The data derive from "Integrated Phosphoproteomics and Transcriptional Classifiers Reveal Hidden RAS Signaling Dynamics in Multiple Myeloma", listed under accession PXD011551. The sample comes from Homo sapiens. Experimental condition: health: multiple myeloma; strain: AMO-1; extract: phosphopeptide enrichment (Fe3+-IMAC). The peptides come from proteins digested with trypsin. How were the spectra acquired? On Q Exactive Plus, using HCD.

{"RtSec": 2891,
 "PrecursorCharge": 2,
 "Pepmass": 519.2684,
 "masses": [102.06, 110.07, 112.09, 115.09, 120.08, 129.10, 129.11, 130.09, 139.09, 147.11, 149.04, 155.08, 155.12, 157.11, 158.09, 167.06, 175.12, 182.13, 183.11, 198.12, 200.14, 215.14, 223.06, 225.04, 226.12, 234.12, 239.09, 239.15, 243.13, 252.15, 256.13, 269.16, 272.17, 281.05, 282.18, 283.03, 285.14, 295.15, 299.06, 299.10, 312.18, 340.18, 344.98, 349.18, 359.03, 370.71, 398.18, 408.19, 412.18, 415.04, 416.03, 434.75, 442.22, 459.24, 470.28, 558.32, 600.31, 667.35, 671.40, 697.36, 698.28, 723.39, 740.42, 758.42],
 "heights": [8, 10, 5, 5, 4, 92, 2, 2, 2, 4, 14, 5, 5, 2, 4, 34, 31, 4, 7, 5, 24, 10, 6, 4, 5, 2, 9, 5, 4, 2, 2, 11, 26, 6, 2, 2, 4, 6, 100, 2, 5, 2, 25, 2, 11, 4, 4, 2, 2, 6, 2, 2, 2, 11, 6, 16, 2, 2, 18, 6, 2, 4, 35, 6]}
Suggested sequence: AKS[Phospho]IVFHR, 0.99
Formula: C44H73N14O13P; Precursor mass error: +0.3 ppm; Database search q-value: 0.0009; Protein: GTP-binding nuclear protein Ran (RAN, P62826); Residues: 133-140; Species: Homo sapiens; Measured neutral mass: 1036.522 Da; Order taken from the database: A1-K2
Peak labels:
  175.12 y1
  312.18 y2
  459.24 y3
  558.32 y4
  671.40 y5
  200.14 b2
  157.11 y1-H2O
  158.09 y1-NH3
  295.15 y2-NH3
  442.22 y3-NH3
  740.42 y6-H3PO4
  370.71 y6-H3PO4++
  182.13 b2-H2O
  183.11 b2-NH3
  269.16 b3-H3PO4
  470.28 precursor-H3PO4++
  110.07 imm H
  112.09 imm R-NH3
  120.08 imm F
  129.11 imm R